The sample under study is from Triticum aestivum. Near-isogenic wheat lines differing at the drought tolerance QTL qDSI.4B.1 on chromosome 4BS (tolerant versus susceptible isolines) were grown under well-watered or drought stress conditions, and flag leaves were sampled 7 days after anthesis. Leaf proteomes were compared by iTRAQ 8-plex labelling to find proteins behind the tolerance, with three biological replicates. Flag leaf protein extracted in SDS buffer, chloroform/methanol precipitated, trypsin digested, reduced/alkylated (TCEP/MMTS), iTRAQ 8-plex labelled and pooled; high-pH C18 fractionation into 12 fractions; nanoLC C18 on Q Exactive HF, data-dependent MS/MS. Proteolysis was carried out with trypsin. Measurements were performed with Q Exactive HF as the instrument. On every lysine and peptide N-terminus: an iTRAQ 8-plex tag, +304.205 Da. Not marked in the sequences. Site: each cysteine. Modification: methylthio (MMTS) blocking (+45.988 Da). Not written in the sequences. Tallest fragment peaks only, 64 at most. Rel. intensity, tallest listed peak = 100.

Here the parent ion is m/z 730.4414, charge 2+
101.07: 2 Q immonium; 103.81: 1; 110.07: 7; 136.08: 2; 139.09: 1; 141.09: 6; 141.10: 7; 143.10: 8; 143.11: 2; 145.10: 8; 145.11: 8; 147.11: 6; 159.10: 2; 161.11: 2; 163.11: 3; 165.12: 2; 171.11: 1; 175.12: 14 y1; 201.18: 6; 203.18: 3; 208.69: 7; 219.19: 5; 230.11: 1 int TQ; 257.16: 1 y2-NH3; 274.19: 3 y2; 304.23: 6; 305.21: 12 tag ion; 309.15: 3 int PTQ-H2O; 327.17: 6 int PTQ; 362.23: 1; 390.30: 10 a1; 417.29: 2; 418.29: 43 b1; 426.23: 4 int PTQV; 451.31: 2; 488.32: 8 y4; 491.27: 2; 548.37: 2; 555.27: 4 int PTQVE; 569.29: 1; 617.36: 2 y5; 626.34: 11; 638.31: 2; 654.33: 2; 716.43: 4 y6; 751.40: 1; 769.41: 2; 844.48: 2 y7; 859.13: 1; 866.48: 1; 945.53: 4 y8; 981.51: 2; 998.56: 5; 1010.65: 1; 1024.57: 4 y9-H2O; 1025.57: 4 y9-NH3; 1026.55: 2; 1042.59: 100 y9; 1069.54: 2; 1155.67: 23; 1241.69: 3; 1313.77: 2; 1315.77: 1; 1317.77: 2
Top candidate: IPTQVETLVR 0.99
PTMs: only the fixed ones
Theoretical neutral mass: 1458.8713 Da
Mass error: -2.1 ppm
Bond coverage: 8 of 9
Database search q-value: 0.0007